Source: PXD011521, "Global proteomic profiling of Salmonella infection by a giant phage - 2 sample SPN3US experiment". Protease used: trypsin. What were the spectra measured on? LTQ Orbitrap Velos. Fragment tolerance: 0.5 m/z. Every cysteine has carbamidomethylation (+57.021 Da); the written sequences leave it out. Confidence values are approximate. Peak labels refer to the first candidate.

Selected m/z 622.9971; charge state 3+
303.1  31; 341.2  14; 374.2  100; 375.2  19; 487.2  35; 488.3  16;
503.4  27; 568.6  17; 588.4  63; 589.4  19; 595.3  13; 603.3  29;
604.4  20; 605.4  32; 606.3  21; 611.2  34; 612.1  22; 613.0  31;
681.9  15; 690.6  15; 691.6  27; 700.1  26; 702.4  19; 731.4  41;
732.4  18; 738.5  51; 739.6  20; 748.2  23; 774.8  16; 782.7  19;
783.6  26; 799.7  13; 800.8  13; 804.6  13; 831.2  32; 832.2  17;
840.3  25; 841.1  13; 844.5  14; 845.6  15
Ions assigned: y2 303.1; y3 374.2; y4 487.2; y5 588.4; y6 731.4; y7 844.5; y14²⁺ 804.6; y15²⁺ 840.3; b6 603.3; b7 702.4; b10-H2O²⁺ 503.4; b13-H2O²⁺ 681.9; b14-H2O²⁺ 738.5; y3+i 375.2; y5+i 589.4; y6+i 732.4
Leading candidate: STAETIVYSALE(+14.02)TLAQR
Posterior probability: 90%
PTMs: methylation on E12
Precursor error: -2.1 ppm
Intensity explained: 51%
Bond coverage: 10 of 16